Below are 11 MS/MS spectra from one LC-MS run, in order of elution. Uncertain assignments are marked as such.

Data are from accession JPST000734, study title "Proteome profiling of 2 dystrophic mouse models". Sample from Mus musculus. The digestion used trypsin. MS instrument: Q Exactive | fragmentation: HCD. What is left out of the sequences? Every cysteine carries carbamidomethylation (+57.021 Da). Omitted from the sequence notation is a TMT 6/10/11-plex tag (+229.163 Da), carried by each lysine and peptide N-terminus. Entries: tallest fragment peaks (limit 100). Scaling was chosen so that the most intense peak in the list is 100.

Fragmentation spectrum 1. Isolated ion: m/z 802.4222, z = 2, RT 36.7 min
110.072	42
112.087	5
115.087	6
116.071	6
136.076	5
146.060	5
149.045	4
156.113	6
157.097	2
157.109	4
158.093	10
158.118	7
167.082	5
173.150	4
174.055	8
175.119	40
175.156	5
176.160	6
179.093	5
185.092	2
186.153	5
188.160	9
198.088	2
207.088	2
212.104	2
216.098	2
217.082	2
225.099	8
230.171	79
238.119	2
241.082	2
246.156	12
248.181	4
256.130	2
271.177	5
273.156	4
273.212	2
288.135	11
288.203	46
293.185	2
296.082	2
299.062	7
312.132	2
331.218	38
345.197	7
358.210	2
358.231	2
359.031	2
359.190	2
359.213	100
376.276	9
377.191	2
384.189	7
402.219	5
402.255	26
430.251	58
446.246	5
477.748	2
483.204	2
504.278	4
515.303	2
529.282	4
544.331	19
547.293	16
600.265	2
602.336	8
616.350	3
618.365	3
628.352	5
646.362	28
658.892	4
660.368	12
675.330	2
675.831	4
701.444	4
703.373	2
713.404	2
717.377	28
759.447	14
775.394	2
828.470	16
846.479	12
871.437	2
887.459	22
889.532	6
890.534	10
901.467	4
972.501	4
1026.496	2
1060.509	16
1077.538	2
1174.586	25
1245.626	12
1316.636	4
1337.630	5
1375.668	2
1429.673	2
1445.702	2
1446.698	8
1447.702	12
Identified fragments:
175.12 y1
288.20 y2
504.28 y4
703.37 y6
887.46 y8
1077.54 y9
1174.59 y10
1245.63 y11
359.21 b1
430.25 b2
717.38 b4
901.47 b6
972.50 b7
1316.64 b10
157.11 y1-18
158.09 y1-17
271.18 y2-17
1060.51 y9-17
331.22 a1
402.26 a2
157.10 internal-PS-28
167.08 internal-PS-18
185.09 internal-PS
198.09 internal-QS-18
216.10 internal-QS
217.08 internal-SE
238.12 internal-PSA-18
256.13 internal-PSA
288.14 internal-PW[+3.9949]
384.19 internal-PSAQ
600.27 internal-PSAQSE
112.09 imm(R-17)
230.17 whole tag
Ranked matches: {"EAPW[+3.9949]PSAQSEIR": "90%"}
Calculated monoisotopic mass: 1602.8205 Da
Explained intensity: 58%
From protein: GTPase-activating protein and VPS9 domain-containing protein 1 (Gapvd1, Q6PAR5)
Taxon: Mus musculus
Order not fixed by the main ion series: P5-S6, S9-E10

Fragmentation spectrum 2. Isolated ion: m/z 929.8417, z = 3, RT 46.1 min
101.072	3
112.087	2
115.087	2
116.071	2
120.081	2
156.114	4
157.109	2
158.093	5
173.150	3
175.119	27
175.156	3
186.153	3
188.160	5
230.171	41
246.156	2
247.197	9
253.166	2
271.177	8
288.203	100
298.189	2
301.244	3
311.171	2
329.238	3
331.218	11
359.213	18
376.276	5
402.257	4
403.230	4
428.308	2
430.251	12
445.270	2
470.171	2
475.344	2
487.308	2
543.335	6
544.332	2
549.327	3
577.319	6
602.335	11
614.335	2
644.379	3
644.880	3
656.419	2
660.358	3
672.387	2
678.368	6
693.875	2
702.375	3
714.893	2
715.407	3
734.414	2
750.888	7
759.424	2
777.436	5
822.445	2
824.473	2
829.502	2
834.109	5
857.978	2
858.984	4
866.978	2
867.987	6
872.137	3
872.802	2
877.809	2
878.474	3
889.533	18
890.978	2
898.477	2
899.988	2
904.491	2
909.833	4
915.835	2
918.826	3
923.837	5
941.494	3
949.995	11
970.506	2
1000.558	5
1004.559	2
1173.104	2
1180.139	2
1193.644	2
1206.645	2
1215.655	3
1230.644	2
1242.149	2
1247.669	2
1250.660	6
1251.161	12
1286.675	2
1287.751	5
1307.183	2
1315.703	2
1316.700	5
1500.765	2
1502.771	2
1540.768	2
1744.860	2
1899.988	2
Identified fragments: -
Ranked matches: unknown

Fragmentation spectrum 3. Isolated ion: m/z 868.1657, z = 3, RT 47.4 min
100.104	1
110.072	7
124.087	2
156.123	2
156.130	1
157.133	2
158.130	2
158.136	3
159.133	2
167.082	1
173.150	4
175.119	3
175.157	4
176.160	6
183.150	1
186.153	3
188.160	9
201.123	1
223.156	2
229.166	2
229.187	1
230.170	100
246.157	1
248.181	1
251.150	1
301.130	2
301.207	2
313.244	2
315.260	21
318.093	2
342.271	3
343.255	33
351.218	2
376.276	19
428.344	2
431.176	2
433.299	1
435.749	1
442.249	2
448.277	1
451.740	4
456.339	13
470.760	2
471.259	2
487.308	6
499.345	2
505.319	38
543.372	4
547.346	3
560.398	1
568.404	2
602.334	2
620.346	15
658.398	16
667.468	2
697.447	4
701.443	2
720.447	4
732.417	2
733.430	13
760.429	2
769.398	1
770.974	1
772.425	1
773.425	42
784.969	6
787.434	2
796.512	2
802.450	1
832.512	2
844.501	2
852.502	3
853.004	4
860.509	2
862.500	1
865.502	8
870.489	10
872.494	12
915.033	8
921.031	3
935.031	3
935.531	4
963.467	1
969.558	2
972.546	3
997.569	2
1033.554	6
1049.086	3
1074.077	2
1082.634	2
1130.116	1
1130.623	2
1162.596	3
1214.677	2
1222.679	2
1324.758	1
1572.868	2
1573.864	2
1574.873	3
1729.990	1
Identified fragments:
376.28 y1
505.32 y2
620.35 y3
733.43 y4
870.49 y5
435.75 y5^2
1033.55 y6
1162.60 y7
760.43 y8^2
1729.99 y10
865.50 y10^2
915.03 y11^2
972.55 y12^2
1130.12 y15^2
343.26 b1
456.34 b2
543.37 b3
658.40 b4
773.43 b5
872.49 b6
1082.63 b8
720.45 b9^2
784.97 b10^2
935.03 b12^2
1049.09 b14^2
487.31 y2-18
602.33 y3-18
315.26 a1
428.34 a2
844.50 a6
201.12 internal-LS
223.16 internal-HI-28
251.15 internal-HI
301.13 internal-YH
318.09 internal-SDD
431.18 internal-LSDD
568.40 internal-PIK
667.47 internal-VPIK
697.45 internal-PIKE
787.43 internal-KEYH
860.51 internal-PIKEY
997.57 internal-PIKEYH
110.07 imm(H)
230.17 whole tag
935.53 b12^2+i
1130.62 y15^2+i
Ranked matches: {"ILSDDVPIKEYHIDEK at M+1": "99%"}
Calculated monoisotopic mass: 2600.4670 Da
Explained intensity: 78%
From protein: UV excision repair protein RAD23 homolog A (Rad23a, P54726)
Taxon: Mus musculus
Order not fixed by the main ion series: P7-I8

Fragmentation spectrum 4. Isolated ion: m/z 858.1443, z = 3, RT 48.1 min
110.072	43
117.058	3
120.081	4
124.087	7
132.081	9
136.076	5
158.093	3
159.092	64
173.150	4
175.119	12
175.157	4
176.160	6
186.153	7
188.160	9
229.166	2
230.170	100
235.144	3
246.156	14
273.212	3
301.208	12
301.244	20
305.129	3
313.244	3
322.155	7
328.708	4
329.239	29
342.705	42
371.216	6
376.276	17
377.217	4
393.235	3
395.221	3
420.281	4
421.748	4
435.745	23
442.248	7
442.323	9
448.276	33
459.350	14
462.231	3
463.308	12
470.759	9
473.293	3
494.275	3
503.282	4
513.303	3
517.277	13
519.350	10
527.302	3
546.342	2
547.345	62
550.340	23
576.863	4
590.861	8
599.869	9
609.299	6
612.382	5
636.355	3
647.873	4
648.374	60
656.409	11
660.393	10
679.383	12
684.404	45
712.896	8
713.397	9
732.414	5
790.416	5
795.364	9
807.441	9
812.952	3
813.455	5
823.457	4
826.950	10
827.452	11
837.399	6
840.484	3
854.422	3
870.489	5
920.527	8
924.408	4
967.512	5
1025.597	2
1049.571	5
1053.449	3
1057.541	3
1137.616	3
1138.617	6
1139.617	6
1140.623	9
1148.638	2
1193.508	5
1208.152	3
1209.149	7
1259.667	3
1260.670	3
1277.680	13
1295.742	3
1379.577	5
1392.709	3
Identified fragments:
376.28 y1
463.31 y2
550.34 y3
679.38 y4
807.44 y5
920.53 y6
1049.57 y7
1148.64 y8
1277.68 y9
1392.71 y10
329.24 b1
442.32 b2
660.39 b3
823.46 b4
590.86 b5^2
1295.74 b6
648.37 b6^2
712.90 b7^2
826.95 b9^2
790.42 y5-17
395.22 y5-18^2
1259.67 y9-18
1057.54 y13-17^2
301.24 a1
636.36 internal-YKD
854.42 internal-W[+31.9898]YKD
136.08 imm(Y)
159.09 imm(W)
230.17 whole tag
713.40 b7^2+i
827.45 b9^2+i
1260.67 y9-18+i
Ranked matches: {"VLW[+31.9898]YKDEVEIQESSK": "90%"}
Calculated monoisotopic mass: 2571.4041 Da
Explained intensity: 45%
From protein: Titin (Ttn, A2ASS6)
Taxon: Mus musculus
Order not fixed by the main ion series: none

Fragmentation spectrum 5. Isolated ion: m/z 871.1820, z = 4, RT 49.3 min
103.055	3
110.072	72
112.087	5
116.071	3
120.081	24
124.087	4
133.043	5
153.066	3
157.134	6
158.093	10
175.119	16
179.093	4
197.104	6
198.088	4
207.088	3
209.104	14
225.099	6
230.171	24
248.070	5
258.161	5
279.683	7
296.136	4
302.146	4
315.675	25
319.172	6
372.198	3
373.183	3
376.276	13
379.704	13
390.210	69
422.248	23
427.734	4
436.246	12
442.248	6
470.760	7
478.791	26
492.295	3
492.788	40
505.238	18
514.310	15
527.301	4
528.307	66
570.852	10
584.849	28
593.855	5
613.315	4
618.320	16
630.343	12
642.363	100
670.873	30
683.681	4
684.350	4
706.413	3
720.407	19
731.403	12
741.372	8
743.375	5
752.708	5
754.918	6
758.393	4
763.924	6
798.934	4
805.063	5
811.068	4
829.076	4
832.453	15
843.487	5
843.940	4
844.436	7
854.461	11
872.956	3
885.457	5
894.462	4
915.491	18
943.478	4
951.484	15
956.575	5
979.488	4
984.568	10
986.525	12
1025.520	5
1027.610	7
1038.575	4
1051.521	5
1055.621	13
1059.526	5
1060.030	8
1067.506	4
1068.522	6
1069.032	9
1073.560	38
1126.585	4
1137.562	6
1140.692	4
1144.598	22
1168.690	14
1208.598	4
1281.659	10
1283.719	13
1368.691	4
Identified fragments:
175.12 y1
319.17 y3
390.21 y4
505.24 y5
618.32 y6
731.40 y7
832.45 y8
979.49 y9
1137.56 y11
1208.60 y12
258.16 b2^2
630.34 b3
315.68 b3^2
379.70 b4^2
436.25 b5^2
984.57 b6
492.79 b6^2
528.31 b7^2
1168.69 b8
584.85 b8^2
1283.72 b9
642.36 b9^2
670.87 b10^2
720.41 b11^2
763.92 b12^2
843.94 b13^2
894.46 b14^2
951.48 b15^2
811.07 b20^3
158.09 y1-17
302.15 y3-17
372.20 y4-18
373.18 y4-17
915.49 y9-64
986.53 y10-64
1073.56 y11-64
1144.60 y12-64
1281.66 y13-64
1368.69 y14-64
613.32 b3-17
741.37 b4-17
854.46 b5-17
427.73 b5-17^2
1038.58 b7-17
754.92 b12-18^2
885.46 b14-18^2
1059.53 b17-18^2
1060.03 b17-17^2
956.58 a6
1140.69 a8
197.10 internal-SH-28
207.09 internal-SH-18
209.10 internal-HA
225.10 internal-SH
248.07 internal-SC
296.14 internal-SHA
110.07 imm(H)
112.09 imm(R-17)
120.08 imm(F)
133.04 imm(C(cam))
230.17 whole tag
844.44 b13^2+i
Ranked matches: {"ERDQLLAIN[+0.9840]GVSCTNFSHASAM[+15.9949]TLIDASGR at M+1": "90%"}
Calculated monoisotopic mass: 3479.6976 Da
Explained intensity: 79%
From protein: Synaptopodin 2-like protein (Synpo2l, Q8BWB1)
Taxon: Mus musculus
Order not fixed by the main ion series: E1-R2, F16-H18, S28-G29

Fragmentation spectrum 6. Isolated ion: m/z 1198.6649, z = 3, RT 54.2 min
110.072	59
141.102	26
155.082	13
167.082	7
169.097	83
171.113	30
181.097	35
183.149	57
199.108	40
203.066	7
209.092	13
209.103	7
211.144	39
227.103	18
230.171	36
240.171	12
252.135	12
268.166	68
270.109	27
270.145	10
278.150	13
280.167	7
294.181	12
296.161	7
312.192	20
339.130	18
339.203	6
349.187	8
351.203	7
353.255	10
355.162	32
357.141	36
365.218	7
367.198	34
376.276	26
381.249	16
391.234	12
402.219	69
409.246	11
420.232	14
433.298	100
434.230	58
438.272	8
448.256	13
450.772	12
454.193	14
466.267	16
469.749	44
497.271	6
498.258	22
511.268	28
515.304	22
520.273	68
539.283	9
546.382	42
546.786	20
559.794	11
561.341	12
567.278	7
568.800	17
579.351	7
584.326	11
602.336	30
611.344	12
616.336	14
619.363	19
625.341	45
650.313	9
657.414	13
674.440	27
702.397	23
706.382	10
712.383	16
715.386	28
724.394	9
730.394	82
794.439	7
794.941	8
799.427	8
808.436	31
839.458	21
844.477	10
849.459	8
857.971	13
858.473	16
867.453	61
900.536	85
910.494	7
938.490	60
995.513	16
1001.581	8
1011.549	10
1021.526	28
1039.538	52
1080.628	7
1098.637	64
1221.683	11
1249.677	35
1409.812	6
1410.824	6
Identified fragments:
376.28 y1
433.30 y2
546.38 y3
674.44 y4
900.54 y6
450.77 y6^2
1001.58 y7
1098.64 y8
1409.81 y11
402.22 b2
515.30 b3
602.34 b4
730.39 b5
867.45 b6
434.23 b6^2
938.49 b7
469.75 b7^2
1039.54 b8
520.27 b8^2
568.80 b9^2
1249.68 b10
625.34 b10^2
724.39 b12^2
808.44 b14^2
857.97 b15^2
657.41 y4-17
1080.63 y8-18
584.33 b4-18
712.38 b5-18
1021.53 b8-18
511.27 b8-18^2
559.79 b9-18^2
616.34 b10-18^2
715.39 b12-18^2
799.43 b14-18^2
849.46 b15-17^2
702.40 a5
839.46 a6
910.49 a7
1011.55 a8
1221.68 a10
141.10 internal-PA-28
155.08 internal-PG
169.10 internal-PA
171.11 internal-AV
181.10 internal-TP-18
183.15 internal-PL-28
199.11 internal-TP
203.07 internal-DS
209.09 internal-PE-18
209.10 internal-HA
211.14 internal-PL
227.10 internal-PE
252.14 internal-ATP-18
268.17 internal-PAV
270.11 internal-PGD
270.15 internal-ATP
278.15 internal-PTP-18
294.18 internal-TPL-18
296.16 internal-PTP
312.19 internal-TPL
355.16 internal-PEQ
357.14 internal-PGDS
367.20 internal-PTPA
381.25 internal-PAVL
409.25 internal-TPLP
454.19 internal-PGDSP
466.27 internal-PTPAV
567.28 internal-PGDSPI
579.35 internal-PTPAVL
110.07 imm(H)
230.17 whole tag
858.47 b15^2+i
1410.82 y11+i
Ranked matches: {"GDLSQHATPLPTPAVLPGDSPITPTPEQIGK at M+1": "99%"}
Calculated monoisotopic mass: 3591.9554 Da
Explained intensity: 88%
From protein: Target of Myb1 membrane trafficking protein (Tom1, O88746)
Taxon: Mus musculus
Order not fixed by the main ion series: G1-D2, P11-T12, P13-A14, L16-S20, P21-T23, P26-E27

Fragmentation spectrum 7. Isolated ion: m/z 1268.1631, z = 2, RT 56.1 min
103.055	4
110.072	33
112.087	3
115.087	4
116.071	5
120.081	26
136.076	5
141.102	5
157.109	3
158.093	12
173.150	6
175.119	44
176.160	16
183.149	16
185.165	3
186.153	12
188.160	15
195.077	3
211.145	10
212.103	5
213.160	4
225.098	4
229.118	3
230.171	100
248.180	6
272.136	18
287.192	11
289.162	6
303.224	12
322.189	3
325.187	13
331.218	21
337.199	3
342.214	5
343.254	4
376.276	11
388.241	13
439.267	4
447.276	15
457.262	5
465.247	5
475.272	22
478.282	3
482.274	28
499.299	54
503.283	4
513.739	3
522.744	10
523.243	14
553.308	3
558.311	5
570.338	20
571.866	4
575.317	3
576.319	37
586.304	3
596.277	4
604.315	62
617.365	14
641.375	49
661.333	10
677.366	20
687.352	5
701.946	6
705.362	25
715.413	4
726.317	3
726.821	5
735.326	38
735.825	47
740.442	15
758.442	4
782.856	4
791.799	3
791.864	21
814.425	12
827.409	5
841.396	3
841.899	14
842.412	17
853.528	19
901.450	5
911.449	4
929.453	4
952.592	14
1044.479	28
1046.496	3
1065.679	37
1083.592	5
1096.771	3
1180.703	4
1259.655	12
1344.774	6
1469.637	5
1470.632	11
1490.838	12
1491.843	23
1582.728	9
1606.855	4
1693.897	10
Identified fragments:
175.12 y1
289.16 y2
499.30 y4
570.34 y5
641.38 y6
740.44 y7
853.53 y8
952.59 y9
1065.68 y10
1180.70 y11
1490.84 y13
331.22 b1
388.24 b2
475.27 b3
604.32 b4
705.36 b5
929.45 b7
1044.48 b8
1469.64 b11
735.33 b11^2
1582.73 b12
791.86 b12^2
841.40 b13^2
157.11 y1-18
158.09 y1-17
272.14 y2-17
482.27 y4-17
553.31 y5-17
457.26 b3-18
586.30 b4-18
687.35 b5-18
911.45 b7-18
726.32 b11-18^2
782.86 b12-18^2
303.22 a1
447.28 a3
576.32 a4
677.37 a5
183.15 internal-PL-28
185.17 internal-IV-28
211.15 internal-PL
213.16 internal-IV
225.10 internal-HS
229.12 internal-DI
325.19 internal-PLN
110.07 imm(H)
112.09 imm(R-17)
120.08 imm(F)
136.08 imm(Y)
230.17 whole tag
726.82 b11-18^2+i
735.83 b11^2+i
841.90 b13^2+i
1470.63 b11+i
1491.84 y13+i
Ranked matches: {"TGSETHSDFYDIVLVAAPLNR at M+1": "99%"}
Calculated monoisotopic mass: 2533.3016 Da
Explained intensity: 77%
From protein: Prenylcysteine oxidase 1 (Pcyox1, Q9CQF9)
Taxon: Mus musculus
Order not fixed by the main ion series: H6-S7, F9-Y10, P18-L19

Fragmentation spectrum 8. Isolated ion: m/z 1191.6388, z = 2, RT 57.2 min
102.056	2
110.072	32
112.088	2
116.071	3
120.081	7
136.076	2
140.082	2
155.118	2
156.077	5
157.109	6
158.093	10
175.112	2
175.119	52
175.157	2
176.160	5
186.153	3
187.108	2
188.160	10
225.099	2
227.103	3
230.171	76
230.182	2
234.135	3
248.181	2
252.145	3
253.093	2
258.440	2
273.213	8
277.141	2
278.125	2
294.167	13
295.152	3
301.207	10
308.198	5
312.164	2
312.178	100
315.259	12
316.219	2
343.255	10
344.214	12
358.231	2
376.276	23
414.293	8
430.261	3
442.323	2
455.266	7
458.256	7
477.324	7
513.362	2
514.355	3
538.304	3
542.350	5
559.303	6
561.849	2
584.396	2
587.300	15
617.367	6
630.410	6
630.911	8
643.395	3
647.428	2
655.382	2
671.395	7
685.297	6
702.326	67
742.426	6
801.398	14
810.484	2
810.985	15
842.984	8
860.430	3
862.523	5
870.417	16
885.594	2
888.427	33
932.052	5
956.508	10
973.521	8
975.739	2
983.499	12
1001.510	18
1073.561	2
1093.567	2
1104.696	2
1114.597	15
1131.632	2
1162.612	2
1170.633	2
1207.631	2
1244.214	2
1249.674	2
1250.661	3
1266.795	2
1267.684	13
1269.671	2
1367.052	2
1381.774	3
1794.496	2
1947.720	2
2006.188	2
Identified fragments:
175.12 y1
312.18 y2
1170.63 y10
1267.68 y11
344.21 b1
458.26 b2
587.30 b3
702.33 b4
801.40 b5
888.43 b6
1001.51 b7
1114.60 b8
157.11 y1-18
158.09 y1-17
294.17 y2-18
295.15 y2-17
1249.67 y11-18
1250.66 y11-17
685.30 b4-17
870.42 b6-18
983.50 b7-18
316.22 a1
430.26 a2
559.30 a3
860.43 a6
973.52 a7
187.11 internal-VS
225.10 internal-DH-28
253.09 internal-DH
308.20 internal-IPP
455.27 internal-PPLF
655.38 internal-PPLFTV
102.06 imm(E)
110.07 imm(H)
112.09 imm(R-17)
120.08 imm(F)
230.17 whole tag
Ranked matches: {"NNEDVSIIPPLFTVSVDHR at M+1": "99%"}
Calculated monoisotopic mass: 2380.2590 Da
Explained intensity: 68%
From protein: Translocon-associated protein subunit delta (Ssr4, Q62186)
Taxon: Mus musculus
Order not fixed by the main ion series: P10-D17

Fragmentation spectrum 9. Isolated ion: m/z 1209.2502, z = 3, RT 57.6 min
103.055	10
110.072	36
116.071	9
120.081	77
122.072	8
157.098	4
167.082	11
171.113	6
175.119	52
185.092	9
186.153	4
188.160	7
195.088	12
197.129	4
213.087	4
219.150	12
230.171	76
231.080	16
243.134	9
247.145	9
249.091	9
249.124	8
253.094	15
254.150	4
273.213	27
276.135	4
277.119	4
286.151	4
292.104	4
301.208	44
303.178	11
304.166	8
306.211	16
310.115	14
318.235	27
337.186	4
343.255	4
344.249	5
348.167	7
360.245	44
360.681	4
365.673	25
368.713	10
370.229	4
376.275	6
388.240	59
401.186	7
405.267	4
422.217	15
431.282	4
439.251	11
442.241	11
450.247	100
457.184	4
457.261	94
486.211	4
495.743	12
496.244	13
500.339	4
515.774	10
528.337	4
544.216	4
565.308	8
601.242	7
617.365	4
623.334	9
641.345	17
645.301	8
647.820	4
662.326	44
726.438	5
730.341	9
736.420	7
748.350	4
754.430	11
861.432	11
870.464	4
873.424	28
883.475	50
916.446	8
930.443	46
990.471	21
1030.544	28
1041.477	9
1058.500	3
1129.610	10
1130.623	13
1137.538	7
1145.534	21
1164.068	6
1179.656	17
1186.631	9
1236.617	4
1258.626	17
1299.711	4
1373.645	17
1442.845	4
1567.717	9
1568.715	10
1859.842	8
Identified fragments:
175.12 y1
303.18 y2
450.25 y3
662.33 y5
873.42 y7
930.44 y8
1058.50 y9
1145.53 y10
1258.63 y11
1373.65 y12
1567.72 y14
301.21 b1
388.24 b2
748.35 b5
861.43 b6
990.47 b7
1137.54 b8
1236.62 b9
286.15 y2-17
645.30 y5-17
1041.48 y9-17
370.23 b2-18
730.34 b5-18
273.21 a1
360.25 a2
157.10 internal-VG
171.11 internal-GL
185.09 internal-PD-28
195.09 internal-GH
213.09 internal-PD
219.15 internal-FV-28
231.08 internal-M[+15.9949]T-18
243.13 internal-LE
247.15 internal-FV
249.09 internal-M[+15.9949]T
249.12 internal-EF-28
253.09 internal-HD
276.14 internal-FQ
277.12 internal-EF
304.17 internal-FVG
310.12 internal-GHD
457.18 internal-FGHD
110.07 imm(H)
120.08 imm(F)
230.17 whole tag
1568.72 y14+i
Ranked matches: {"ASCP[+15.9949]SLEFVGLM[+15.9949]TIGSFGHDLSQGPNPDFQR": "75%", "anything else": "25%"}

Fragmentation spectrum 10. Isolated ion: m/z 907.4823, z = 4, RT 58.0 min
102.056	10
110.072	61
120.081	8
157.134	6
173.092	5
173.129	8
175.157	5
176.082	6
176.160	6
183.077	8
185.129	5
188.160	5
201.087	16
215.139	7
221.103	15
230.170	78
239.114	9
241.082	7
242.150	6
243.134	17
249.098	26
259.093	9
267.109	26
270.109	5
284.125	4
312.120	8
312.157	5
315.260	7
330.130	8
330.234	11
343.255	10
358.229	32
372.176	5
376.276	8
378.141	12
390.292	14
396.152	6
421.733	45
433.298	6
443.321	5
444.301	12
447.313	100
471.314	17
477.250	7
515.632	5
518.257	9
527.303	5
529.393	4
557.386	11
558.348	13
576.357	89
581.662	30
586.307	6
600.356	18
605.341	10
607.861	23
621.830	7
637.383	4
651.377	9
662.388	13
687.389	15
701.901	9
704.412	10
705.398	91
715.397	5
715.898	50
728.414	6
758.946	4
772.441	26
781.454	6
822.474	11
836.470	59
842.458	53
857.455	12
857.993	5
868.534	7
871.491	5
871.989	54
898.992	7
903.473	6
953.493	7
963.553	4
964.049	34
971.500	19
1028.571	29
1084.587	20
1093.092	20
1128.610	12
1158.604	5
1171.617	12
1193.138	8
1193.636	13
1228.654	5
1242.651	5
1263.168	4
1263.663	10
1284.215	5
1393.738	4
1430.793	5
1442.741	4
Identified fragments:
376.28 y1
433.30 y2
576.36 y3
705.40 y4
842.46 y5
421.73 y5^2
971.50 y6
1084.59 y7
1171.62 y8
586.31 y8^2
1242.65 y9
621.83 y9^2
1442.74 y11
358.23 b1
471.31 b2
600.36 b3
728.41 b4
857.46 b5
607.86 b6^2
651.38 b7^2
1430.79 b8
715.90 b8^2
772.44 b9^2
836.47 b10^2
871.99 b11^2
964.05 b13^2
1028.57 b14^2
1093.09 b15^2
1128.61 b16^2
1193.14 b17^2
1228.65 b18^2
558.35 y3-18
687.39 y4-18
953.49 y6-18
477.25 y6-18^2
898.99 b12-17^2
1263.17 b19-18^2
1263.66 b19-17^2
330.23 a1
443.32 a2
157.13 internal-AL-28
173.09 internal-EA-28
183.08 internal-EA-18
185.13 internal-AL
201.09 internal-EA
215.14 internal-IE-28
239.11 internal-EH-28
241.08 internal-EE-18
242.15 internal-LQ
243.13 internal-IE
249.10 internal-EH-18
259.09 internal-EE
267.11 internal-EH
312.12 internal-EEA-18
330.13 internal-EEA
372.18 internal-LEE
378.14 internal-EHE-18
396.15 internal-EHE
102.06 imm(E)
110.07 imm(H)
230.17 whole tag
1193.64 b17^2+i
Ranked matches: {"QIEQEKSELQAALEEAEASLEHEE[+14.0157]GK": "70%", "anything else": "30%"}

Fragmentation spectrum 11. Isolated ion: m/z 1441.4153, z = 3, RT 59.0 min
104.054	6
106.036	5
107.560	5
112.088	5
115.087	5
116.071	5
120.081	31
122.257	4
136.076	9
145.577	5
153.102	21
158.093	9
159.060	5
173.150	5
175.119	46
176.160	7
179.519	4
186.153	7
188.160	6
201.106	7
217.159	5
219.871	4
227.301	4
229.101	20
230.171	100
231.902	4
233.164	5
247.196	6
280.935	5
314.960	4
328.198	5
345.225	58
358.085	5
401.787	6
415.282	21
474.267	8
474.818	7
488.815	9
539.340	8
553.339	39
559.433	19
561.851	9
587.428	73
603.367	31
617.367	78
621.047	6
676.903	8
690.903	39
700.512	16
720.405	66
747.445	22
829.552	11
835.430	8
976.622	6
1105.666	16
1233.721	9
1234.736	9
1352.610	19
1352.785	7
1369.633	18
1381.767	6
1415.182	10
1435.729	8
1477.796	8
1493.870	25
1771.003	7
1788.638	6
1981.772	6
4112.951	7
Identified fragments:
175.12 y1
345.23 y3
474.27 y4
720.41 y6
835.43 y7
1369.63 y12
587.43 b1
700.51 b2
829.55 b3
415.28 b3^2
976.62 b4
488.82 b4^2
1105.67 b5
553.34 b5^2
1233.72 b6
617.37 b6^2
690.90 b7^2
1493.87 b8
747.45 b8^2
158.09 y1-17
328.20 y3-17
1352.61 y12-17
559.43 a1
201.11 internal-PM-28
229.10 internal-PM
104.05 imm(M)
112.09 imm(R-17)
120.08 imm(F)
136.08 imm(Y)
230.17 whole tag
Ranked matches: {"KIEFEQFLPMMQAISNNKDQGGYEDFVEGLR at M+1": "60%", "KIEFEQFLPMMQAISN[+0.9840]NKDQGGYEDFVEGLR": "15%", "KIEFEQFLPMMQAISNN[+0.9840]KDQGGYEDFVEGLR": "10%", "KIEFEQFLPMMQ[+0.9840]AISNNKDQGGYEDFVEGLR": "5%"}
A deamidated peptide is hard to tell from a heavier isotope of the unmodified one.
From protein: Myosin light chain 1/3, skeletal muscle isoform (Myl1, P05977)
Taxon: Mus musculus